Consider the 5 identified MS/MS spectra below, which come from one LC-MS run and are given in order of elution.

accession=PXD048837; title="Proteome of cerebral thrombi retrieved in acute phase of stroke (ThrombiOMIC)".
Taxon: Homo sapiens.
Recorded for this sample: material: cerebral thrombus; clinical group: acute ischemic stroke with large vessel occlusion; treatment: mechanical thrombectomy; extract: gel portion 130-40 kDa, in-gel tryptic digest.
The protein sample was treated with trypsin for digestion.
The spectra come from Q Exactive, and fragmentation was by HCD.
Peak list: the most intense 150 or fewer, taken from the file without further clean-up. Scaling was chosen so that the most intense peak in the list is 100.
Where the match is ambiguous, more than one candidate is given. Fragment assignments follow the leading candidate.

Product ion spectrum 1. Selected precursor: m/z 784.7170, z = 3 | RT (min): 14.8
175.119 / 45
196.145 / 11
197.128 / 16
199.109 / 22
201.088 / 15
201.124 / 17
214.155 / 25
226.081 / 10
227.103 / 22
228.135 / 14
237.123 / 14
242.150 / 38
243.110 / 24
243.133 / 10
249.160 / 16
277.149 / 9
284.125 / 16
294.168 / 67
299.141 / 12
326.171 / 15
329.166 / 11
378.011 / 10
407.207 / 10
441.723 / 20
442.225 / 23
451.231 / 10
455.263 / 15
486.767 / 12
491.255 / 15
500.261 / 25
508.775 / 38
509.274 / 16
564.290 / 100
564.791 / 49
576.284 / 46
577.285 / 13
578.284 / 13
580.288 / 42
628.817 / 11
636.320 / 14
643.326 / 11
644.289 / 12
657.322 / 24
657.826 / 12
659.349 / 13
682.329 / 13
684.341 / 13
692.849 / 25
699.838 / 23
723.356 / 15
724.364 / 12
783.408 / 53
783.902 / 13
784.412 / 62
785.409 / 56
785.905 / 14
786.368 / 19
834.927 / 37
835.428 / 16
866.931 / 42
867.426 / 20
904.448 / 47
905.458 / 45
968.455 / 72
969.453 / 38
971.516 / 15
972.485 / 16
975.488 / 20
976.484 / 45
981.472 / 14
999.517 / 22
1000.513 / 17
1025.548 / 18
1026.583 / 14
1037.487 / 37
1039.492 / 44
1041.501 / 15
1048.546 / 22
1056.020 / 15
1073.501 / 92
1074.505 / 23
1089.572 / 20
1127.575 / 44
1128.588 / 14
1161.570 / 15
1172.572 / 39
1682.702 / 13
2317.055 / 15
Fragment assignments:
y5: 576.284
y6 +F: 723.356
y9 +GST: 968.455
y10 +A: 1039.492
y18^2: 981.472
b2 +HR: 294.168
b5 +PHE: 657.322
b5^2: 329.166
b7^2 +VG: 407.207
b9 +SV: 999.517
b9^2: 500.261
b10 +Q: 1127.575
b10^2: 564.290
b12^2 +WA: 692.849
y4-CH4SO: 455.263
y6-CH4SO: 659.349
y10-CH4SO: 975.488
y11-CH4SO: 1161.570
b8-H2O^2: 441.723
b9-H2O^2: 491.255
b12-NH3^2: 684.341
a9: 971.516
b8-H2O^2 iso1: 442.225
b10^2 iso1: 564.791
y5 iso1: 577.285
y6 iso1: 724.364
y9 iso1: 969.453
b9 iso1: 1000.513
b10 iso1: 1128.588
Best match: HRPHEVGSVQWAGSTFGPM(+15.99)QK
Match confidence: very high
PTMs: oxidation on M19; Molecular formula: C103H154N32O30S; Cleavages seen: 10 of 20; Residues whose order the peaks leave open: H1-R2, H4-E5, V6-G7, S8-V9, G13-T15, G17-K21

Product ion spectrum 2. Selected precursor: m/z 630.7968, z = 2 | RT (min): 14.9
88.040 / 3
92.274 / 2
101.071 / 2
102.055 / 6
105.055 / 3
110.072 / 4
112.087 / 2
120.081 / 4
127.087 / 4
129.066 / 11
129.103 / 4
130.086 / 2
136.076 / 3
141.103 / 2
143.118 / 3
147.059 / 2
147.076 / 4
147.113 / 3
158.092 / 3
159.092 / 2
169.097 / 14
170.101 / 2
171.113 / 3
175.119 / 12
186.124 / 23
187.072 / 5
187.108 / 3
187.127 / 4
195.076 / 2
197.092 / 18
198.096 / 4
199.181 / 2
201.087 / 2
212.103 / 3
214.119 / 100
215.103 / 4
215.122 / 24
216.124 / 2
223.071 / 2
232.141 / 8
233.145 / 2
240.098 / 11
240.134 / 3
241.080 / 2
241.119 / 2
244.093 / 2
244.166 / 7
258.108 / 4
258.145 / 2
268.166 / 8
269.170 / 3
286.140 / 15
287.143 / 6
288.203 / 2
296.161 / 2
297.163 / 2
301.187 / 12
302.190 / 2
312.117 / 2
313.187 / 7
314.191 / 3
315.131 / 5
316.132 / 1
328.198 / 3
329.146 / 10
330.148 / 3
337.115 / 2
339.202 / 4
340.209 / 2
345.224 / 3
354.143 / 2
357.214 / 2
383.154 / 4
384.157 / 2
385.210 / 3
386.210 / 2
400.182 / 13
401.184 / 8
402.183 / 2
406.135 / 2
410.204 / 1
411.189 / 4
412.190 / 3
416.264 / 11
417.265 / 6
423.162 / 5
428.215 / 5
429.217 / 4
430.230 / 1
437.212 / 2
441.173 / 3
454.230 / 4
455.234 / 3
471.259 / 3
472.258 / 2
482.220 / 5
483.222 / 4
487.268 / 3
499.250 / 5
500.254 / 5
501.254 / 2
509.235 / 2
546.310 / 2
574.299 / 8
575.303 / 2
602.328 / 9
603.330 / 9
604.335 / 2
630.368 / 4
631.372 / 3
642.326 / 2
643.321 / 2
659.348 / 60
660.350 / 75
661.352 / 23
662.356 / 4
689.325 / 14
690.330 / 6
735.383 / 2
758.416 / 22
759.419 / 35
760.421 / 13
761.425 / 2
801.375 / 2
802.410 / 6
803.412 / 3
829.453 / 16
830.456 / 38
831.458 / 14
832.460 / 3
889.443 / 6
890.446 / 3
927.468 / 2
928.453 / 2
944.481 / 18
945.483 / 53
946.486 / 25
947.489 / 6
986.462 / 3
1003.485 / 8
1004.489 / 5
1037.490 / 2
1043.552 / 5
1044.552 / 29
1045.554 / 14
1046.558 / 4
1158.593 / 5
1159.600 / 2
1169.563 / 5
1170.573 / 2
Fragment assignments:
y1 +K: 147.113
y2 +P: 244.166
y3 +G: 301.187
y4 +W: 487.268
y5 +S: 574.299
y6 +D: 689.325
y7 +L: 802.410
y8 +S: 889.443
y9 +N: 1003.485
b2 +EQ: 258.108
y1-H2O: 129.103
y1-NH3: 130.086
y9-NH3: 986.462
b2-H2O: 240.098
b2-NH3: 241.080
b3-H2O: 354.143
b4-H2O: 441.173
a1: 102.055
immonium D: 88.040
immonium Q: 101.071
immonium W: 159.092
y3 iso1: 302.190
y5 iso1: 575.303
y6 iso1: 690.330
y7 iso1: 803.412
y8 iso1: 890.446
y9 iso1: 1004.489
Best match: EQNSLDSWGPK
Match confidence: high
PTMs: none; Molecular formula: C54H81N15O20; Cleavages seen: 9 of 10; Residues whose order the peaks leave open: E1-Q2

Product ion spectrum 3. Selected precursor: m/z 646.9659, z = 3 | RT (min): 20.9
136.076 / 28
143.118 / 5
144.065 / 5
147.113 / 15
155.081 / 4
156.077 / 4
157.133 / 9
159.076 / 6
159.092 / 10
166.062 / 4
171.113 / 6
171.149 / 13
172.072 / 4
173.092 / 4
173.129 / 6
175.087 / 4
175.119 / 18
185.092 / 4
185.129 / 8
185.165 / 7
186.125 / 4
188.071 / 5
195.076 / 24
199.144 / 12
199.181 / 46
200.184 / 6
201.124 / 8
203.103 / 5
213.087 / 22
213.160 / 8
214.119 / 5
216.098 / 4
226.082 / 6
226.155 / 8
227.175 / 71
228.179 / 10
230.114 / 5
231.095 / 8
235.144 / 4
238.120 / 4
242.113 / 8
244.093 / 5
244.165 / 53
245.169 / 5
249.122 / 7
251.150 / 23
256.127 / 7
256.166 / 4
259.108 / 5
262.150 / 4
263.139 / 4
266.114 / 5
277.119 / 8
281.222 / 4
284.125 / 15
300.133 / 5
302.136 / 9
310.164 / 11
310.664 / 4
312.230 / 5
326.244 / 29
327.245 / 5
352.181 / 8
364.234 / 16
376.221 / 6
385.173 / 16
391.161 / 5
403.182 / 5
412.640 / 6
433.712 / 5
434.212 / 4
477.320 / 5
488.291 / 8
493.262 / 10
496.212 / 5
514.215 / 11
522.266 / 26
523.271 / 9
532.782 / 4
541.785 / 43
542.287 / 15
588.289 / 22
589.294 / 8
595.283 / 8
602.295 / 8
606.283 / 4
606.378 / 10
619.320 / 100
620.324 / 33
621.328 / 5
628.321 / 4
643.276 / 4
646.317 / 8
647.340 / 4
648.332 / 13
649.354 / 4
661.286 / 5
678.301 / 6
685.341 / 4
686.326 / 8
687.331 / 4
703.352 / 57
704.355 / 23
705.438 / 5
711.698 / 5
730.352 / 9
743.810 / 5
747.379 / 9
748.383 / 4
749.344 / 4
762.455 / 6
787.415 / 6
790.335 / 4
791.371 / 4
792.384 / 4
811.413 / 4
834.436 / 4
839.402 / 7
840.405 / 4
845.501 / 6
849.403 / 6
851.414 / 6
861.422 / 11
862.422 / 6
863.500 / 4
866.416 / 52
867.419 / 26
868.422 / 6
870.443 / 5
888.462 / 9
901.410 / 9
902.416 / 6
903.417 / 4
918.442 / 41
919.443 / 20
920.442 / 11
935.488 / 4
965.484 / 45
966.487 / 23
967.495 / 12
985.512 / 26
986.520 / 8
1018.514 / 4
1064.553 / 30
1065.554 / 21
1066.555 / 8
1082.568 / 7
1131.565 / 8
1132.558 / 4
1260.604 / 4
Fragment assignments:
y1 +R: 175.119
y2 +S: 262.150
y4 +PY: 522.266
y5 +P: 619.320
y5^2: 310.164
y6 +Q: 747.379
y7 +N: 861.422
y8 +G: 918.442
y10 +NV: 1131.565
y11 +E: 1260.604
b1 +(+42.01)-T: 144.065
b2 +S: 231.095
b3 +A: 302.136
b4 +T: 403.182
y5-NH3: 602.295
y6-NH3: 730.352
y8-NH3: 901.410
b2-H2O: 213.087
b3-H2O: 284.125
b4-H2O: 385.173
b5-H2O: 514.215
b6-H2O: 661.286
b7-H2O: 790.335
a2: 203.103
int GNQ: 300.133
int FEN: 391.161
immonium Y: 136.076
y5^2 iso1: 310.664
y4 iso1: 523.271
y5 iso1: 620.324
y5 iso2: 621.328
y6 iso1: 748.383
y7 iso1: 862.422
y8-NH3 iso1: 902.416
y8-NH3 iso2: 903.417
y8 iso1: 919.443
y8 iso2: 920.442
y10 iso1: 1132.558
Best match: (+42.01)-TSATEFENVGNQPPYSR
Match confidence: very high
PTMs: acetylation on the N-terminus; Molecular formula: C83H123N23O31; Cleavages seen: 13 of 16; Residues whose order the peaks leave open: E5-F6, N8-V9, P14-Y15

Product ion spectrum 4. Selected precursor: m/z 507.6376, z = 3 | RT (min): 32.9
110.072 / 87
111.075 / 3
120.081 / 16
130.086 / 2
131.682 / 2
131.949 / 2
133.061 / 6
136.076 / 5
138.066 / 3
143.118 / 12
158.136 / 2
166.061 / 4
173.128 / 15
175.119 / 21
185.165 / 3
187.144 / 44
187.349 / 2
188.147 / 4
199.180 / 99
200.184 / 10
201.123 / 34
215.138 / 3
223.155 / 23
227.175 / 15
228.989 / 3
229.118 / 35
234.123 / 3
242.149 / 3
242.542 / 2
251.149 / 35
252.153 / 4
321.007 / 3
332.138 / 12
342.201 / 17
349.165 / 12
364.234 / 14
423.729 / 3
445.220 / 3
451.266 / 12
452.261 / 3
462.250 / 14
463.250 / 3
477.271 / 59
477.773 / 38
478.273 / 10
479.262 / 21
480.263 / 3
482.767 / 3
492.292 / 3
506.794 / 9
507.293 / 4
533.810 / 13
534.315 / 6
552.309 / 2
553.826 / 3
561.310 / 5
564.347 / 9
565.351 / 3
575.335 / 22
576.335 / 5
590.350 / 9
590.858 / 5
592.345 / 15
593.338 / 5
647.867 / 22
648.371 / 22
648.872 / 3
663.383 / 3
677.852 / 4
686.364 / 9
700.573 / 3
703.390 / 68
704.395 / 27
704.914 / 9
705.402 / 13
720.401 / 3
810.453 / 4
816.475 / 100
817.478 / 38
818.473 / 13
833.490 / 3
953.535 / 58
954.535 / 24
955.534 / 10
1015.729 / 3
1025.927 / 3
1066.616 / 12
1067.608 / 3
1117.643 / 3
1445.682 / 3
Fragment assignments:
y1 +R: 175.119
y2 +C(+71.04): 349.165
y3 +I: 462.250
y4 +L: 575.335
y5 +Q: 703.390
y6 +L: 816.475
y7 +H: 953.535
y7^2: 477.271
y8 +L: 1066.616
y8^2: 533.810
y9^2 +L: 590.350
y10^2 +D: 647.867
b2 +LL: 227.175
b3 +D: 342.201
y2-NH3: 332.138
y3-NH3: 445.220
y5-NH3: 686.364
a2: 199.180
int LD-CO: 201.123
int LH-CO: 223.155
int LD: 229.118
int LQ: 242.149
int LH: 251.149
int LLH: 364.234
int DLLH: 479.262
int LHLQ: 492.292
immonium H: 110.072
immonium H iso1: 111.075
a2 iso1: 200.184
int LH iso1: 252.153
y3 iso1: 463.250
y7^2 iso1: 477.773
y7^2 iso2: 478.273
int DLLH iso1: 480.263
y8^2 iso1: 534.315
y4 iso1: 576.335
y10^2 iso1: 648.371
y10^2 iso2: 648.872
y5 iso1: 704.395
y5 iso2: 705.402
y6 iso1: 817.478
y7 iso1: 954.535
y7 iso2: 955.534
Best match: LLDLLHLQLIC(+71.04)R
Match confidence: very high
PTMs: propionamide on C11; Molecular formula: C69H121N19O17S; Cleavages seen: 10 of 11; Residues whose order the peaks leave open: none

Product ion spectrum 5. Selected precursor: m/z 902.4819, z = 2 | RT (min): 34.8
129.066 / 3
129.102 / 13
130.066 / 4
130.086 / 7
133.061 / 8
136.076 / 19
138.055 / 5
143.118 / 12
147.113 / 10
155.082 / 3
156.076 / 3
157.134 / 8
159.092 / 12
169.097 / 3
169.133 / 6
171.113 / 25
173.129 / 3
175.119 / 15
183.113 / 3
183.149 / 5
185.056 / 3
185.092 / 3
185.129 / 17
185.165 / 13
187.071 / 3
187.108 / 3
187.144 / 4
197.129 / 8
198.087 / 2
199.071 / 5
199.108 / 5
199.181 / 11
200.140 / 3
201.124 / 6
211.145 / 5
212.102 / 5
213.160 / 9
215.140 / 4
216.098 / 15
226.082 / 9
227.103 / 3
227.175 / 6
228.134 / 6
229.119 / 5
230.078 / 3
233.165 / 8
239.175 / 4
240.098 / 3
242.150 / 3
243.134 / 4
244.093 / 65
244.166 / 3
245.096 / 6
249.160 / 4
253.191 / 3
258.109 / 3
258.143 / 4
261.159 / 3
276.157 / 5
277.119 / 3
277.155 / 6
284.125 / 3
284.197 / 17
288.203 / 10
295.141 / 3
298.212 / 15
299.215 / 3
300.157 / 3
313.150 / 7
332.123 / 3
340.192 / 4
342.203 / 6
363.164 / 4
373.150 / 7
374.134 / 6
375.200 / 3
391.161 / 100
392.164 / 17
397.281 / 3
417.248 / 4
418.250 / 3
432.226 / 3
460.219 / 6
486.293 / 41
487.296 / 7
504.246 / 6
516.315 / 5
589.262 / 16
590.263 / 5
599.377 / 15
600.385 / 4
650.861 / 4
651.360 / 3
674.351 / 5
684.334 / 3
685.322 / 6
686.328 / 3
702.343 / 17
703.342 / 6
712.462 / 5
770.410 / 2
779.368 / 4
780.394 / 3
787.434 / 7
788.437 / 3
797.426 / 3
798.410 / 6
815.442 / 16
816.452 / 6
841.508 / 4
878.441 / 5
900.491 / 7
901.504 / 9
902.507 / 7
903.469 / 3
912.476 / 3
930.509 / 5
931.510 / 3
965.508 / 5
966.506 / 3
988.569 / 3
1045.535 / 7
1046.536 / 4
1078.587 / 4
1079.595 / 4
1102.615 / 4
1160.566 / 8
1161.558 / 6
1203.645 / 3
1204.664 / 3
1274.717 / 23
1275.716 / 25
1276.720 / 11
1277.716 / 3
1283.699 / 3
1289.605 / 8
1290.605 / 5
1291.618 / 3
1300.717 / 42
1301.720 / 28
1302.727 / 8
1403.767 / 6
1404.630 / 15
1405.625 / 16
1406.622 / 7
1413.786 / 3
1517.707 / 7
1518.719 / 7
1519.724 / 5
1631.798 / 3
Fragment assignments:
y1 +K: 147.113
y2 +E: 276.157
y4 +PL: 486.293
y5 +L: 599.377
y6 +I: 712.462
y7 +E: 841.508
y8 +F: 988.569
y9 +N: 1102.615
y11 +PT: 1300.717
y11^2: 650.861
b2 +NE: 244.093
b3 +F: 391.161
b4 +I: 504.246
b6 +PT: 702.343
y1-H2O: 129.102
y1-NH3: 130.086
y2-H2O: 258.143
y11-NH3: 1283.699
b2-H2O: 226.082
b3-H2O: 373.150
b3-NH3: 374.134
b6-H2O: 684.334
b6-NH3: 685.322
a2: 216.098
a3: 363.164
a6: 674.351
int PTN-H2O: 295.141
int PTN: 313.150
int PTNF: 460.219
int PTNFE: 589.262
b2 iso1: 245.096
b3 iso1: 392.164
y4 iso1: 487.296
int PTNFE iso1: 590.263
y5 iso1: 600.385
y11^2 iso1: 651.360
b6-NH3 iso1: 686.328
b6 iso1: 703.342
y11 iso1: 1301.720
y11 iso2: 1302.727
Best match: NEFIPTNFEILPLEK
Match confidence: very high
PTMs: none; Molecular formula: C85H130N18O25; Cleavages seen: 11 of 14; Residues whose order the peaks leave open: N1-E2, P5-T6, P12-L13
Probable co-eluting peptide: AVLLDEDDDLWVELR, charge 2, m/z 900.95; its peaks: b2 171.113, y1 175.119, b3 284.197, y2 288.203, b4 397.281, y3 417.248, y4 516.315, y7 930.509, y8 1045.535, y9 1160.566, y10 1289.605, y11 1404.630, y12 1517.707